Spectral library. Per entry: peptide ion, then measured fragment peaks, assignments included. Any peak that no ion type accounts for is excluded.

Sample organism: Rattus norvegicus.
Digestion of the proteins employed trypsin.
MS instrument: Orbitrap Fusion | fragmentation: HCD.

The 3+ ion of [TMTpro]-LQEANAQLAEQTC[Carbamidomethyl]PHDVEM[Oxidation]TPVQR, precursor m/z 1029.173
BEGIN PEAKS
175.119 <0.551> = y_1
186.087 <0.281> = internal-AN
200.103 <0.199> = internal-AQ
235.119 <0.286> = internal-PH
253.093 <0.221> = internal-HD
305.214 <0.268> = cleaved tag
329.146 <0.207> = internal-QEA
350.146 <0.183> = internal-PHD
390.304 <0.221> = a_1
418.298 <0.721> = b_1
499.299 <1.000> = y_4
546.357 <0.516> = b_2
600.346 <0.258> = y_5
614.292 <0.180> = y_10(2+)
662.819 <0.218> = y_11(2+)
675.399 <0.830> = b_3
683.384 <0.230> = y_6-CH4SO
746.437 <0.563> = b_4
812.425 <0.250> = y_7-CH4SO
860.479 <0.495> = b_5
911.493 <0.505> = y_8-CH4SO
931.516 <0.562> = b_6
1026.521 <0.249> = y_9-CH4SO
1059.574 <0.555> = b_7
1172.659 <0.239> = b_8
1260.631 <0.616> = y_11-CH4SO
1324.630 <0.203> = y_11
1325.633 <0.293> = y_11 isotope
END PEAKS
Match confidence: almost certain

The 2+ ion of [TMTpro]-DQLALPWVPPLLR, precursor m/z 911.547
BEGIN PEAKS
175.119 <0.458> = y_1
211.144 <0.119> = internal-LP
256.144 <0.133> = internal-PW-CO
284.140 <0.132> = internal-PW
305.214 <0.244> = cleaved tag
308.197 <0.128> = internal-PPL
420.242 <0.868> = b_1
421.281 <0.143> = internal-PPLL
548.300 <0.497> = b_2
578.366 <0.578> = y_5-NH3
595.393 <0.981> = y_5
633.390 <0.254> = a_3
661.385 <0.673> = b_3
732.422 <1.000> = b_4
845.506 <0.978> = b_5
977.594 <0.727> = y_8
1090.678 <0.137> = y_9
1161.717 <0.186> = y_10
1402.858 <0.124> = y_12
END PEAKS
Match confidence: almost certain

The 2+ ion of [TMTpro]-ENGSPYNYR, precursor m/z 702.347
BEGIN PEAKS
136.076 <0.193> = immonium Y
158.092 <0.256> = y_1-NH3
175.119 <1.000> = y_1
305.214 <0.345> = cleaved tag
321.156 <0.278> = y_2-NH3
338.182 <0.223> = y_2
375.166 <0.369> = internal-PYN
434.257 <0.313> = b_1
435.199 <0.315> = y_3-NH3
538.230 <0.251> = internal-PYNY
605.321 <0.216> = b_3
674.343 <0.406> = b_4-H2O
692.353 <0.691> = b_4
693.837 <0.131> = precursor-NH3(2+)
695.313 <0.486> = y_5-NH3
712.341 <0.527> = y_5
856.393 <0.318> = y_7
953.409 <0.162> = y_8-NH3
970.436 <0.735> = y_8
END PEAKS
Match confidence: almost certain